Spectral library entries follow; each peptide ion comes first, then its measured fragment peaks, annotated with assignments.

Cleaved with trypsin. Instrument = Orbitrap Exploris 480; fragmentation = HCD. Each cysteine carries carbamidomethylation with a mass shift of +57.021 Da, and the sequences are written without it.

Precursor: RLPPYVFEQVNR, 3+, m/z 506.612
101.071/6 "Imm-Q",
102.055/9 "Imm-E",
104.053/15,
110.072/3,
120.081/95 "Imm-F",
129.103/6,
133.061/3,
136.076/5 "Imm-Y",
147.113/6,
157.134/7,
170.130/3,
175.119/13 "y1",
184.126/13 "b3 2+",
185.128/13,
185.166/6,
187.107/73,
187.142/3,
203.121/9,
204.134/4,
213.160/3,
215.102/28,
218.656/4,
219.148/7 "VF-CO internal",
231.117/7,
232.653/6 "b4 2+",
240.098/3 "EQ-H2O internal",
244.164/12,
247.145/3 "VF internal",
249.123/11 "FE-CO internal",
258.110/3 "EQ internal",
270.191/16 "b2",
272.137/3 "y2-NH3",
277.117/12 "FE internal",
284.197/3,
289.161/13 "y2",
300.188/3,
346.144/6,
367.245/8 "b3",
388.231/17 "y3",
438.233/9,
499.259/7 "y4-NH3",
516.287/44 "y4",
549.267/3,
567.276/22,
568.288/3,
599.367/18 "a5",
616.343/7,
627.360/100 "b5",
645.330/54 "y5",
666.345/25,
698.435/24 "a6",
726.429/62 "b6",
728.452/4,
729.427/10,
775.382/4,
792.398/69 "y6",
794.414/3,
797.385/41,
799.416/5,
828.494/8,
845.509/6,
873.494/9 "b7",
891.467/11 "y7",
899.541/5
Estimated probability: 99%

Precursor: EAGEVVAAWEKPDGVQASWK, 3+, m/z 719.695
102.055/36 "a1",
120.081/17,
129.102/35 "y1-H2O",
145.097/8,
147.113/16 "y1",
155.082/21,
159.092/31 "Imm-W",
171.149/9,
173.092/62 "a2",
175.119/8,
183.076/32 "b2-H2O",
185.165/13,
187.071/97 "GE internal",
201.087/23 "b2",
212.103/11,
240.132/21,
258.106/12 "b3",
286.139/27 "GEV internal",
316.128/10 "WE internal",
329.157/9,
333.192/14 "y2",
341.145/13,
357.174/8,
369.139/69 "b4-H2O",
387.152/18 "b4",
420.224/10 "y3",
422.203/10,
428.221/7,
440.214/21,
442.278/11,
443.282/17,
458.207/14 "AAWE internal",
461.236/13,
468.208/43 "b5-H2O",
486.219/9 "b5",
491.263/9 "y4",
557.272/11,
558.293/15 "y10 2+",
567.278/13 "b6-H2O",
574.320/20,
619.319/8 "y5",
656.349/9,
673.388/35,
715.857/25 "y12 2+",
751.376/33 "y13 2+",
775.409/13 "y7",
786.476/36,
786.893/80 "y14 2+",
787.378/61,
788.458/8,
836.428/82 "y15 2+",
847.397/12,
885.963/40 "y16 2+",
950.986/9,
978.994/32 "y18 2+",
987.490/100 "y9",
1115.585/22 "y10",
1157.496/9,
1244.629/16 "y11",
1270.530/11,
1271.535/22,
1370.611/8,
1430.711/8 "y12",
1431.689/8
Estimated probability: 99%

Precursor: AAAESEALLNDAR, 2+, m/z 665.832
101.071/7,
102.055/4 "Imm-E",
115.087/26 "a2",
129.103/5,
136.076/36,
143.082/59 "b2",
169.097/16,
169.133/8,
173.092/11 "AE-CO internal",
175.119/10 "y1",
197.128/4,
200.103/4,
201.087/33 "AE internal",
214.118/46 "b3",
217.082/6 "ES internal",
235.144/27,
246.156/35 "y2",
263.139/9,
270.108/8 "AES-H2O internal",
272.124/11 "AAE internal",
288.119/18 "AES internal",
315.166/12 "a4",
341.146/10,
343.161/17 "b4",
359.155/6 "AAES internal",
361.183/9 "y3",
399.152/8,
412.182/11 "b5-H2O",
430.193/9 "b5",
470.188/6,
475.226/34 "y4",
488.198/5,
515.226/4,
541.224/7 "b6-H2O",
559.235/8 "b6",
571.288/4 "y5-NH3",
573.376/4,
579.259/8,
585.795/4 "y11-H2O 2+",
588.310/63 "y5",
601.279/4,
612.260/5 "b7-H2O",
630.270/9 "b7",
644.415/7,
657.323/4 "precursor-NH3 2+",
701.395/56 "y6",
710.321/5,
710.824/6,
743.338/5,
772.431/76 "y7",
787.428/6,
858.504/8,
901.475/42 "y8",
970.495/5,
971.570/7,
972.596/5,
988.506/100 "y9",
1029.444/4,
1042.625/11,
1099.539/6 "y10-H2O",
1117.549/31 "y10",
1157.513/5,
1188.587/19 "y11",
1238.748/8
Estimated probability: 99%